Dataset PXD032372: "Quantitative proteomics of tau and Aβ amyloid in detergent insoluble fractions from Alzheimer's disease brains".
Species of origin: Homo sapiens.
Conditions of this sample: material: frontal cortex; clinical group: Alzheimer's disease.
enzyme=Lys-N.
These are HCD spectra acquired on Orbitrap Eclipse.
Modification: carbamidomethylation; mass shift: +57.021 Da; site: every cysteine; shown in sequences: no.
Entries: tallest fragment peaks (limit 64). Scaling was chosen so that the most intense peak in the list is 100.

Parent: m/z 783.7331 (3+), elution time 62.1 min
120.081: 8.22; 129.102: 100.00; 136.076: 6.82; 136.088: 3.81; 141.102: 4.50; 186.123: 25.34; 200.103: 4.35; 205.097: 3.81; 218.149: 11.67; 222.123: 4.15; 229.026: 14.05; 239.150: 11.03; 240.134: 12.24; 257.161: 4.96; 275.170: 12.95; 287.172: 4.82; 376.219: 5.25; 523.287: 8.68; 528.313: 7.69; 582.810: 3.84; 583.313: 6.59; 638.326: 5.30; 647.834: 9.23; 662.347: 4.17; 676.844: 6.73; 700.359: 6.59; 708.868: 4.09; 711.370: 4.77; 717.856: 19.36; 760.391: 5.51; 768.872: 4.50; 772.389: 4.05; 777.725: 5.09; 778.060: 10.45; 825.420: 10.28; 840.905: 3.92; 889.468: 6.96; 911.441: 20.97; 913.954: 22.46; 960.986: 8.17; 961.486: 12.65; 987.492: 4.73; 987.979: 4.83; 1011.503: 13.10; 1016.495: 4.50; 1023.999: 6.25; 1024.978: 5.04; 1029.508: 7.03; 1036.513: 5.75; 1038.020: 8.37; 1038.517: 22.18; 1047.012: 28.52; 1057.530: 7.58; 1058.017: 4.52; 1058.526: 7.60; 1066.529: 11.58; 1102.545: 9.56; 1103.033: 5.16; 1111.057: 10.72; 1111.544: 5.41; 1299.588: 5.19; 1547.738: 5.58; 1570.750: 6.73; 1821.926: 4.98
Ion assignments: 120.08 = b2-H2O++ | 186.12 = internal GK | 200.10 = internal QA | 218.15 = y2+ | 239.15 = b2-H2O+ | 240.13 = b2-NH3+ | 257.16 = b2+ | 275.17 = y3+ | 287.17 = internal TGK | 376.22 = y4+ | 523.29 = y5+ | 528.31 = b5+ | 700.36 = b7+ | 768.87 = y14++ | 777.73 = precursor-H2O+++ | 778.06 = precursor-NH3+++ | 825.42 = y15++ | 911.44 = y17++ | 913.95 = b17++ | 960.99 = y18++ | 961.49 = y18++ isotope | 987.49 = b18++ | 1011.50 = y19++ | 1029.51 = b19-NH3++ | 1036.51 = y10+ | 1038.02 = b19++ | 1038.52 = y20-NH3++ | 1047.01 = y20++ | 1057.53 = b20-H2O++ | 1058.02 = b20-NH3++ | 1058.53 = b20-NH3++ isotope | 1066.53 = b20++ | 1102.55 = y21-NH3++ | 1111.06 = y21++
Putative peptide: KQATVGDINTERPGMLDFTGKA (confident, 99%)
Formula: C100H165N29O34S
Calculated mass: 2348.1794 Da
Precursor mass error: -0.8 ppm
Share of listed intensity explained: 57%
Backbone bonds with an ion: 12 of 21
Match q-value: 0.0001
Taxon: Homo sapiens
Precursor neutral mass: 2348.177 Da
Order taken from the database: G6-D7, N9-R12, P13-D17, K21-A22